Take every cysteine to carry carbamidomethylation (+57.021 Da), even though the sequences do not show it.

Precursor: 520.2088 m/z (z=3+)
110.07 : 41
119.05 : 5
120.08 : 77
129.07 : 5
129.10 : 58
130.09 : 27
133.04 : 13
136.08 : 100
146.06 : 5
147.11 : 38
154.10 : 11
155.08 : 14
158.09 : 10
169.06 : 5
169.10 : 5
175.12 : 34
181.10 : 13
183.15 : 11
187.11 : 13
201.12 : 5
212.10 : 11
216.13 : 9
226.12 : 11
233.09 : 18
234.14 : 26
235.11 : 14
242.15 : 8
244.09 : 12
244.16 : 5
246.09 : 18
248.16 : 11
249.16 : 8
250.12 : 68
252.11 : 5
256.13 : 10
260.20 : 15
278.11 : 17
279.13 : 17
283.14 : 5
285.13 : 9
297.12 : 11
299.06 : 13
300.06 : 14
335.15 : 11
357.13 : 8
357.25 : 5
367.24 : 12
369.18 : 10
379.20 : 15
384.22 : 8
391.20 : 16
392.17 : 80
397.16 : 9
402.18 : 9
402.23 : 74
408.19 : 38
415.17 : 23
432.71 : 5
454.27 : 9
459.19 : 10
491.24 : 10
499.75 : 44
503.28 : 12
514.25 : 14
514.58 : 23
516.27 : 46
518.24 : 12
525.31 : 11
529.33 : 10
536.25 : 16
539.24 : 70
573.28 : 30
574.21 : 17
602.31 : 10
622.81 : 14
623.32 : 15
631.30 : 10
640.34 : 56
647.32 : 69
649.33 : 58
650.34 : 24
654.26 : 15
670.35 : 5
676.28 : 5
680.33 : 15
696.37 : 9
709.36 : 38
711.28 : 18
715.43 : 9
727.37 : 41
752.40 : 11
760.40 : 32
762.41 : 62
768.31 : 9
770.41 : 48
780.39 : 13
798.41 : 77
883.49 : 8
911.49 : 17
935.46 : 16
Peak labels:
y1+ +R: 175.12
y2+ +C: 335.15
y3+ +G: 392.17
y4+ +F: 539.24
y5+ +D: 654.26
y6+ +G: 711.28
y7+ +G: 768.31
b2+ +YN: 278.11
b3+ +H: 415.17
b5+ +FN: 676.28
y1-NH3+: 158.09
b3-H2O+: 397.16
a2+: 250.12
Imm-H: 110.07
Imm-F: 120.08
Imm-C(cam): 133.04
Imm-Y: 136.08
Call: YNHFNDGGDFGCR
Probability correct: 0.99
Mods: only the fixed ones
Chemical formula: C66H87N21O22S
Precursor mass error: -0.6 ppm
Intensity explained: 27%
Bond coverage: 10 of 12
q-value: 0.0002
Protein match: Large ribosomal subunit protein uL30 (MEDL_51395, A0A8S3TYC4)
Protein positions: 219-231
Species: Mytilus edulis
Stretches of unproven order: Y1-N2, F4-N5

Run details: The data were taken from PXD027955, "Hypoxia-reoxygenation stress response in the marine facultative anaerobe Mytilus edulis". The sample under study is from Mytilus edulis. Experimental condition: material: digestive gland mitochondria; extract: phosphoprotein enrichment; treatment: normoxic control. Digestion enzyme: trypsin. Instrument for these spectra: Q Exactive.